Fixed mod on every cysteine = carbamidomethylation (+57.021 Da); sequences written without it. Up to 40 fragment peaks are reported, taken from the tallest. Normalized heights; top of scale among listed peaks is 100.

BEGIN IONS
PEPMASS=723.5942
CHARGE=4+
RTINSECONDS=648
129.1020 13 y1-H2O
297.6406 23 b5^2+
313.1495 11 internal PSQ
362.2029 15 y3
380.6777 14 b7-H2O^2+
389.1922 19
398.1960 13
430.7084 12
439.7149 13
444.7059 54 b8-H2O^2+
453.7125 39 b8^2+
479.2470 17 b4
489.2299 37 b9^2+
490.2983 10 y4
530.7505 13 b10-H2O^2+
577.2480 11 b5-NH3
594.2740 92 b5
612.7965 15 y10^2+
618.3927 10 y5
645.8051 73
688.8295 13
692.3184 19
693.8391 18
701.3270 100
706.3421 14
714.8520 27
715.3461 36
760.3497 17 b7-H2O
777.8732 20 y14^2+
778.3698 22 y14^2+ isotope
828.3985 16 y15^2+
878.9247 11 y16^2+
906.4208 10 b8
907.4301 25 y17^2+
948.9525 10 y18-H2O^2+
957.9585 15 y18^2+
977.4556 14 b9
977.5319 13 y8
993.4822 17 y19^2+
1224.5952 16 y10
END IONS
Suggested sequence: RGHQDPSQATGTTGSSVSCTEEKKQSK
Posterior probability: 99%
PTMs: only the fixed ones
Calculated mass: 2890.3475 Da
Precursor error: +0.1 ppm
Matched intensity: 62%
Source protein: Protein FAM210B, mitochondrial (FAM210B, Q96KR6)
Position in protein: 59-85
Taxon: Homo sapiens
Order not shown by the fragments: R1-Q4, P6-Q8, G14-V17, S18-C19, T20-E22, Q25-K27

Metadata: The sample under study is from Homo sapiens. Sample conditions: clinical group: histologically normal; time: fetal; material: ovary; extract: basic reversed-phase peptide fractionation; method: basic reversed-phase fractionation, LTQ Orbitrap Elite; fraction: 07. MS2 fragmentation method: HCD.